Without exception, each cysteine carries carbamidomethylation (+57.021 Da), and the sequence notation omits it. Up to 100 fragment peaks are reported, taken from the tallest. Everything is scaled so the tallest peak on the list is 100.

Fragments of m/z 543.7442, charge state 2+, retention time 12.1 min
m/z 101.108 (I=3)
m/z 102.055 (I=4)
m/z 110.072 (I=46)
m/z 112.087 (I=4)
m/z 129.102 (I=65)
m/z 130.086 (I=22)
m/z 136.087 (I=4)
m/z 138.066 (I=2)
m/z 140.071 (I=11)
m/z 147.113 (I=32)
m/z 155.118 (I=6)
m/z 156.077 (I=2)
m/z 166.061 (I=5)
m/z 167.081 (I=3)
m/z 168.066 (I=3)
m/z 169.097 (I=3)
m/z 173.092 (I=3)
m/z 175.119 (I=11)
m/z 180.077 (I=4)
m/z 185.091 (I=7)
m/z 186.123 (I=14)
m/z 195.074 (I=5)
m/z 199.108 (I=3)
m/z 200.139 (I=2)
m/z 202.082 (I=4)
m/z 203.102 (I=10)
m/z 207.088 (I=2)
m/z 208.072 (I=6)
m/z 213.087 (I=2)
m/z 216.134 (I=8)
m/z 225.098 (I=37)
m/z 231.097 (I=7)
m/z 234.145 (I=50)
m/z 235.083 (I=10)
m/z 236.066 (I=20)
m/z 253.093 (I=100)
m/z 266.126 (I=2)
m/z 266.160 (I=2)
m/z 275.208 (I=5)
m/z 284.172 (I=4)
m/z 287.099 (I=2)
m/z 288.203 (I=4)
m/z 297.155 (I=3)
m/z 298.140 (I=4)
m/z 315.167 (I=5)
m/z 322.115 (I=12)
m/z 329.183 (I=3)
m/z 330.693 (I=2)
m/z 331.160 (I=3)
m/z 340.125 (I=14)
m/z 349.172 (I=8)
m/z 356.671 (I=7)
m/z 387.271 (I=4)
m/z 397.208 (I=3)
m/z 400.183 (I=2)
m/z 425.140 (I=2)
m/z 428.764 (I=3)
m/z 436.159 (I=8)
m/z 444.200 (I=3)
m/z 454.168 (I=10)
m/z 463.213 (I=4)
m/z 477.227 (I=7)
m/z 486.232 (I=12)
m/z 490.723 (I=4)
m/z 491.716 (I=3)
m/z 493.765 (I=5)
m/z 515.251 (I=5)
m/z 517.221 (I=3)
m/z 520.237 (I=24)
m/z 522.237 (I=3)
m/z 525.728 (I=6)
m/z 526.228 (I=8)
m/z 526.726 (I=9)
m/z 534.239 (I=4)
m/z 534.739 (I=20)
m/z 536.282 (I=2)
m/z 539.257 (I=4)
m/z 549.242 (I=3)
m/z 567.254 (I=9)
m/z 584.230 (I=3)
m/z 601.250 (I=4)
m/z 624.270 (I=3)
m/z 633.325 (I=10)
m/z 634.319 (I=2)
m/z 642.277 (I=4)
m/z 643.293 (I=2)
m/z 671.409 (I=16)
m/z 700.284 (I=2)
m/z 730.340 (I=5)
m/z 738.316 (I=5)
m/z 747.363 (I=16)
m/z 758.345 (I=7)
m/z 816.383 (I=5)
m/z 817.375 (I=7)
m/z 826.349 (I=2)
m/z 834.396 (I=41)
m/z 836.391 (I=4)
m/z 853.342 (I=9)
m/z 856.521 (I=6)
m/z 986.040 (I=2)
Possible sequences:
1. DHSNIGNDSK (prob. 99%)
Modifications: none | Protein match: Dual specificity calcium/calmodulin-dependent 3',5'-cyclic nucleotide phosphodiesterase 1C (PDE1C, Q14123) | Order not shown by the fragments: none
Assigned peaks: 147.113 (y1) | 234.145 (y2) | 349.172 (y3) | 463.213 (y4) | 520.237 (y5) | 633.325 (y6) | 747.363 (y7) | 834.396 (y8) | 486.232 (y9 2+) | 253.093 (b2) | 340.125 (b3) | 454.168 (b4) | 567.254 (b5) | 624.270 (b6) | 738.316 (b7) | 853.342 (b8) | 129.102 (y1-H2O) | 130.086 (y1-NH3) | 216.134 (y2-H2O) | 331.160 (y3-H2O) | 730.340 (y7-NH3) | 816.383 (y8-H2O) | 817.375 (y8-NH3) | 477.227 (y9-H2O 2+) | 235.083 (b2-H2O) | 322.115 (b3-H2O) | 436.159 (b4-H2O) | 549.242 (b5-H2O) | 225.098 (a2) | 539.257 (a5) | 534.739 (prec-H2O 2+) | 202.082 (int(SN)) | 287.099 (int(GND)) | 297.155 (int(SNI-H2O)) | 315.167 (int(SNI)) | 400.183 (int(IGND)) | 101.108 (imm K) | 110.072 (imm H)

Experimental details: Taxonomy: Homo sapiens. The sample: material: cell line; strain: DOV13. Proteins were cut into peptides with trypsin. Fragmentation mode: HCD.